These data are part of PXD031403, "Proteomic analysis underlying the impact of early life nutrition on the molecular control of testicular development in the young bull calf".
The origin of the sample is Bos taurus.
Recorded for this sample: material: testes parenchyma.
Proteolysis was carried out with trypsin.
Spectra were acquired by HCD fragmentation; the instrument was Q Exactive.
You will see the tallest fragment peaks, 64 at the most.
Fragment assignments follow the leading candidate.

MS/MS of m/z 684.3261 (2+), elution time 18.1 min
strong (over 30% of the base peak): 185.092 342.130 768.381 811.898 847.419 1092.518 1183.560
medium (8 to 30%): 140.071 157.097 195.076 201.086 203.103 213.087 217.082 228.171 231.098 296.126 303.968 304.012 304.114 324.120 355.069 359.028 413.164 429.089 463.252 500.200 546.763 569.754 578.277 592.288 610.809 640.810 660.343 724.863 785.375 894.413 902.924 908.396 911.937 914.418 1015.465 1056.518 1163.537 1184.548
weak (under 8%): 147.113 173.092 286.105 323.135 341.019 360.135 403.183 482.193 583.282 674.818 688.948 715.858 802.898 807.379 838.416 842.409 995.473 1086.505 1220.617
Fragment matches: 147.113 [y1]; 157.097 [a2]; 185.092 [b2]; 583.282 [y12-H2O²⁺]; 592.288 [y12²⁺]; 640.810 [y13²⁺]; 914.418 [y9]; 1015.465 [y10]; 1086.505 [y11]; 1183.560 [y12]
Candidate: SPPATGSTYGSSQK
Estimated probability: 0.90
Modifications: none | Theoretical neutral mass: 1366.6365 Da | Mass error: +0.9 ppm | Explained intensity: 17% | Bonds covered: 6 of 13 | Protein: Thyroid hormone receptor associated protein 3 (THRAP3, A0A3Q1NI32) | Location: 321-334 | Protein's organism: Bos taurus | Neutral mass: 1366.638 Da | Order taken from the database: G6-Q13